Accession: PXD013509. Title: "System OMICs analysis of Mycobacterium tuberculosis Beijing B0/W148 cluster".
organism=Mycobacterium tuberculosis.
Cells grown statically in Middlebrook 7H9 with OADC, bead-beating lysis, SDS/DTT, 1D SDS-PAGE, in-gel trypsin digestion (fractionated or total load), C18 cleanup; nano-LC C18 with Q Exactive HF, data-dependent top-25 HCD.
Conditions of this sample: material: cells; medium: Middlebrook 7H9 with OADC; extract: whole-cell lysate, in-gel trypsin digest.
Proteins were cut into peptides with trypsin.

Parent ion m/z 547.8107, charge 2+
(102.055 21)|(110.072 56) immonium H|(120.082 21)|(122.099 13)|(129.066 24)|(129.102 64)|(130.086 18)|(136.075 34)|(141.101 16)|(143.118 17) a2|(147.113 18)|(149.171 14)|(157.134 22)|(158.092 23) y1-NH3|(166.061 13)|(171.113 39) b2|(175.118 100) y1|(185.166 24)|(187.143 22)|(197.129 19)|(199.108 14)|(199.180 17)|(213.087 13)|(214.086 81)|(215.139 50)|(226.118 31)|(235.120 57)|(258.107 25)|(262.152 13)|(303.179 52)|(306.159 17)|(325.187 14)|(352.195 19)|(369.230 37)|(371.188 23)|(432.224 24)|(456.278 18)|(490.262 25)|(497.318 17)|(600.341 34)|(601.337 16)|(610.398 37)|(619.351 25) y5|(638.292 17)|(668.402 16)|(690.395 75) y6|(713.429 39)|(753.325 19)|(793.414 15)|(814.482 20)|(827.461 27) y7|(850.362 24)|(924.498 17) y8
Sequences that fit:
- VAPHALSMLR	almost certain
Calculated mass: 1093.6066 Da | Error: +0.2 ppm | Explained intensity: 25% | Bonds covered: 5 of 9 | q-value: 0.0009 | Order not fixed by the main ion series: V1-A2, L6-L9